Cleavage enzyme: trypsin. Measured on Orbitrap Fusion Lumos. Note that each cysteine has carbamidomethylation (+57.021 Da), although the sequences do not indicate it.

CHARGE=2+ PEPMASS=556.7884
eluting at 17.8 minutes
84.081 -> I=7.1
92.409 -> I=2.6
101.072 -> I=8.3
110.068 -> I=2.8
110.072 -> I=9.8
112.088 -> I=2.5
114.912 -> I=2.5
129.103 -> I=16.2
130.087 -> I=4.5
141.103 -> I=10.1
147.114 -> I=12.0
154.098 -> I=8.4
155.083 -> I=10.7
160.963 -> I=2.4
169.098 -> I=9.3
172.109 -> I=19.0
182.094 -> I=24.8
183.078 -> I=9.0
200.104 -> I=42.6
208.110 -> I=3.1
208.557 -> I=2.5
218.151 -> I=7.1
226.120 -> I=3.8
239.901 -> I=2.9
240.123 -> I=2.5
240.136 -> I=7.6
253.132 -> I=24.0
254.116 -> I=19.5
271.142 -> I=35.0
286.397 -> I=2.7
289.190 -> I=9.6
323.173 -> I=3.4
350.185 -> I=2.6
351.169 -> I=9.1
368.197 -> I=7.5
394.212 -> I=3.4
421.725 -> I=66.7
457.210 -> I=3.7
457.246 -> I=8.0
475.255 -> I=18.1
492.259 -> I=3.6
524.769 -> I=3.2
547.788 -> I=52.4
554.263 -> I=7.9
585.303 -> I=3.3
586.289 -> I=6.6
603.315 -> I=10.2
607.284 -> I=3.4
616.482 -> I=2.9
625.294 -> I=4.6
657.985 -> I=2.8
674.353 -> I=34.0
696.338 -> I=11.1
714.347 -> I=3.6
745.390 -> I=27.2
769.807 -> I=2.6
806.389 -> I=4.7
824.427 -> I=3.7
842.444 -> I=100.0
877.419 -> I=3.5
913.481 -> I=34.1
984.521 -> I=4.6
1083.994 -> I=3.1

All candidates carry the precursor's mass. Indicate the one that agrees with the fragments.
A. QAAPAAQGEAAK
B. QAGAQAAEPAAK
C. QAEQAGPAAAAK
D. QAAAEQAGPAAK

The answer is A. The number of matched b and y ions is 15 for A, 7 for B, 8 for C and 10 for D.

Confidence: confident
Fragment annotation:
84.081: immonium K-NH3
101.072: a1
129.103: y1-H2O
130.087: y1-NH3
141.103: internal-AP-CO
147.114: y1
169.098: internal-AP
172.109: a2
182.094: b2-H2O
183.078: b2-NH3
200.104: b2
218.151: y2
240.136: internal-AAP
253.132: b3-H2O
254.116: b3-NH3
271.142: b3
289.190: y3
350.185: b4-H2O
351.169: b4-NH3
368.197: b4
421.725: y9²⁺
457.246: y10²⁺
475.255: y5
492.259: b6-H2O
547.788: precursor-H2O²⁺
554.263: internal-PAAQGE
585.303: y6-H2O
586.289: y6-NH3
603.315: y6
674.353: y7
745.390: y8
806.389: b9-H2O
824.427: y9-H2O
842.444: y9
877.419: b10-H2O
913.481: y10
984.521: y11